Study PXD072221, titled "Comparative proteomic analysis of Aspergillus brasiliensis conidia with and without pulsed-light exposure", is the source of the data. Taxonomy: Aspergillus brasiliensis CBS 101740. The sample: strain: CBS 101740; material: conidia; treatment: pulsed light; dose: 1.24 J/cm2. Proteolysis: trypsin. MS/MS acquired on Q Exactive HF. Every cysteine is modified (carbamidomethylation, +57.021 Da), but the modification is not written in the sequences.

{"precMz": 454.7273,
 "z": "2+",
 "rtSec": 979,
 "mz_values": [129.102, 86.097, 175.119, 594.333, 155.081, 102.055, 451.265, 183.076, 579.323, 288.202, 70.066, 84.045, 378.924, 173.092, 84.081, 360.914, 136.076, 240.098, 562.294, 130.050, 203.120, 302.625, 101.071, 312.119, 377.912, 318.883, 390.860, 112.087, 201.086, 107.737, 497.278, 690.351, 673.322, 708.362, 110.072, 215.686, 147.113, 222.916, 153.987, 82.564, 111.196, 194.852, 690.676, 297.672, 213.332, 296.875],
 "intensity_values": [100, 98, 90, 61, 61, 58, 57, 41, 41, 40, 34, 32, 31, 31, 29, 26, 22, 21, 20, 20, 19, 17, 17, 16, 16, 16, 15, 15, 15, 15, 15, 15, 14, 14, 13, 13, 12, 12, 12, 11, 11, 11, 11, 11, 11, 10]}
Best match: EAEQYIR
Confidence in the match: 0.99
Modifications: none; Theoretical neutral mass: 907.4399 Da; Share of listed intensity explained: 49%; Backbone bonds with an ion: 5 of 6; Protein match: Nephrocystin 3-like N-terminal domain-containing protein (ASPBRDRAFT_211648, A0A1L9U3L0); Protein positions: 1083-1089; Observed mass: 907.440 Da
Interpreted peaks: y1 = 175.12, y2 = 288.20, y3 = 451.27, y4 = 579.32, y5 = 708.36, b2 = 201.09, y4-NH3 = 562.29, y5-H2O = 690.35, b2-H2O = 183.08, b3-H2O = 312.12, a1 = 102.06, a2 = 173.09, imm. E-H2O = 84.05, imm. L/I = 86.10, imm. Q = 101.07, imm. R-NH3 = 112.09, imm. Y = 136.08